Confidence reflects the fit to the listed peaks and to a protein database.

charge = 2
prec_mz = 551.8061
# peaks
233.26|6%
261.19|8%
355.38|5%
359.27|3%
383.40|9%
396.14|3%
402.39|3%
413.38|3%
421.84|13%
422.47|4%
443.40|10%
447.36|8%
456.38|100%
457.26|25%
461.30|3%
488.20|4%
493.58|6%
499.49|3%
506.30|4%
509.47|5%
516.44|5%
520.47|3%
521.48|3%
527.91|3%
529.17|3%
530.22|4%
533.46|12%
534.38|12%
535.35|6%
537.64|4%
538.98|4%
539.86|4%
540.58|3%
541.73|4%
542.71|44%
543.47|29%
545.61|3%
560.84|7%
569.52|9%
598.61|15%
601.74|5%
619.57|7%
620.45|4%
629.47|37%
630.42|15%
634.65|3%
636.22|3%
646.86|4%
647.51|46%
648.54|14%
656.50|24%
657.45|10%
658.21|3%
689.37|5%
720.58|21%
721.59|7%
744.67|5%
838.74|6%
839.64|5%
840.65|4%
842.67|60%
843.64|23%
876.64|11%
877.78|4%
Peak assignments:
359.27 y3
456.38 y4
569.52 y5
656.50 y6
842.67 y7
421.84 y7(2+)
261.19 b2
447.36 b3
534.38 b4
647.51 b5
516.44 b4-18
629.47 b5-18
233.26 a2
542.71 precursor-18(2+)
457.26 y4 isotope
535.35 b4 isotope
630.42 b5-18 isotope
648.54 b5 isotope
657.45 y6 isotope
843.64 y7 isotope
Best match: FLWSLPSPR (firm, 99%)
Modifications: none; Formula: C54H79N13O12; Error: +0.5 ppm; Bond coverage: 5 of 8; Order taken from the database: F1-L2, S7-R9

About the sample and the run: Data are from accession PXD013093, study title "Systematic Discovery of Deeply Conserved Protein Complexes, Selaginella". Sampled organism(s): Selaginella moellendorffii. Recorded for this sample: run type: fraction series; material: green tissue; extract: native protein extract, size exclusion chromatography; fraction: SEC fraction 20. Proteins were proteolysed with trypsin. The mass spectrometer used for acquisition was Orbitrap Fusion Lumos. MS2 resolution: low (0.5 m/z tolerance).